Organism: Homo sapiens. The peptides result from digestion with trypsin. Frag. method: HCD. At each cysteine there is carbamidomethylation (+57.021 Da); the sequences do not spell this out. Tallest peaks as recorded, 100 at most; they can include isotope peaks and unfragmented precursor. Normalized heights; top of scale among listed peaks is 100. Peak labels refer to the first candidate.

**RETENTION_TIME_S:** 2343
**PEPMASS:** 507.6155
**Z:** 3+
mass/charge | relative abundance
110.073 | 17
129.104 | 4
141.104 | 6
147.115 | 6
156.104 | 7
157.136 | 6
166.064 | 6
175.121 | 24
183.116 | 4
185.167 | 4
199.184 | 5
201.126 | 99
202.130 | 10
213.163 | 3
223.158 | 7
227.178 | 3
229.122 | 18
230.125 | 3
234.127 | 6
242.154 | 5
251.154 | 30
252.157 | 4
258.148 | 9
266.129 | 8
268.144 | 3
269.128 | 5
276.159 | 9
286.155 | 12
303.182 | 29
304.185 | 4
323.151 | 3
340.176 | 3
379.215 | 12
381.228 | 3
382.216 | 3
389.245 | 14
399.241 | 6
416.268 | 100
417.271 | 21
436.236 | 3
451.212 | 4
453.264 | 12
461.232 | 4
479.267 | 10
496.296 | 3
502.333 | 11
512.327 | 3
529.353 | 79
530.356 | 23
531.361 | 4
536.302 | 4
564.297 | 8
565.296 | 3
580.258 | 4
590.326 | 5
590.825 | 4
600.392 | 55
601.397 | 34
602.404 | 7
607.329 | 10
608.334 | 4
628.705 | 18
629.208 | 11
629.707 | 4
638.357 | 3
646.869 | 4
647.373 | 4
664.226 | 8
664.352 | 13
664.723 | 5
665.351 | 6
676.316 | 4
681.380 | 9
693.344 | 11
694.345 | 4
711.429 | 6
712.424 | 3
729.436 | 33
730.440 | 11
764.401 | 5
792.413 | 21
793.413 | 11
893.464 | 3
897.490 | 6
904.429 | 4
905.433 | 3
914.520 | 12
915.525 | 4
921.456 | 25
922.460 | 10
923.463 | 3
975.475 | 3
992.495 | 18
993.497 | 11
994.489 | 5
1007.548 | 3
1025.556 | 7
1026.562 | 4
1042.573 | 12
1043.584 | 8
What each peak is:
  175.12 y1 +R
  303.18 y2 +Q
  416.27 y3 +L
  529.35 y4 +I
  600.39 y5 +A
  729.44 y6 +E
  914.52 y8 +GQ
  1042.57 y9 +Q
  590.33 y10 2+ +H
  646.87 y11 2+ +L
  229.12 b2 +N(+0.98)I
  479.27 b4 +LH
  607.33 b5 +Q
  664.35 b6 +G
  792.41 b7 +Q
  921.46 b8 +E
  461.23 b8 2+
  992.50 b9 +A
  286.16 y2-NH3
  399.24 y3-NH3
  512.33 y4-NH3
  711.43 y6-H2O
  897.49 y8-NH3
  1025.56 y9-NH3
  638.36 y11-NH3 2+
  904.43 b8-NH3
  975.48 b9-NH3
  201.13 a2
  893.46 a8
  199.18 int. IL-CO
  223.16 int. LH-CO
  227.18 int. IL
  242.15 int. LQ
  251.15 int. LH
  266.13 int. HQ
  323.15 int. HQG
  379.22 int. LHQ
  436.24 int. LHQG
  451.21 int. HQGQ
  110.07 Imm-H
  202.13 a2 isotope
  230.13 b2 isotope
  252.16 int. LH isotope
  304.19 y2 isotope
  417.27 y3 isotope
  530.36 y4 isotope
  531.36 y4 2nd isotope
  590.83 y10 2+ isotope
  601.40 y5 isotope
  602.40 y5 2nd isotope
  608.33 b5 isotope
  647.37 y11 2+ isotope
  665.35 b6 isotope
  730.44 y6 isotope
  793.41 b7 isotope
  905.43 b8-NH3 isotope
  915.53 y8 isotope
  922.46 b8 isotope
  923.46 b8 2nd isotope
  993.50 b9 isotope
  1026.56 y9-NH3 isotope
  1043.58 y9 isotope
Likeliest peptide: N(+0.98)ILHQGQEAILQR
Confidence in the match: 99%
Alternative assignments: nothing close
Mods: deamidation on N1 | Chemical formula: C65H109N21O21 | Error: +9.2 ppm | Matched intensity: 80% | Backbone bonds with an ion: 11 of 12 | Protein match: m7GpppX diphosphatase (DCPS, Q96C86) | Species: Homo sapiens | Precursor neutral mass: 1519.825 Da | Stretches of unproven order: N1-I2